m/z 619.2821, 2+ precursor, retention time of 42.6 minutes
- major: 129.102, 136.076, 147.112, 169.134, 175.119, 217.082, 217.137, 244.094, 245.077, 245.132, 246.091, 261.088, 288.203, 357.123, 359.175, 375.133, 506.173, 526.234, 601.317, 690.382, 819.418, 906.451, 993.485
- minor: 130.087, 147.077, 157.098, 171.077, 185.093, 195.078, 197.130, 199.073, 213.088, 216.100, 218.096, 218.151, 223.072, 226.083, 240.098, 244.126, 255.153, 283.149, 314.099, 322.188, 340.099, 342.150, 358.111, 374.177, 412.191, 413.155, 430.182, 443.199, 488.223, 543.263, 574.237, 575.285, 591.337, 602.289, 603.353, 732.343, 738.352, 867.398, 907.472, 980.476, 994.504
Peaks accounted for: 175.119 is y1; 217.082 is a2; 245.077 is b2; 288.203 is y2; 314.099 is b3-H2O; 603.353 is y5; 690.382 is y6; 819.418 is y7; 906.451 is y8; 993.485 is y9
Best hit: DESSESTVDIR [0.99]
Modifications: none; Mass error: +2.1 ppm; Share of listed intensity explained: 22%; Protein's organism: Bombyx mori; Observed mass: 1236.550 Da

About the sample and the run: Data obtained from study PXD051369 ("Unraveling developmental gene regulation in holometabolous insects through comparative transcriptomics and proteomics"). Sample organism: Bombyx mori. The sample: material: whole animal; time: egg, freshly laid (white); stage: egg. The digest was prepared with trypsin. Spectra were acquired by HCD fragmentation; the instrument was Orbitrap Exploris 480.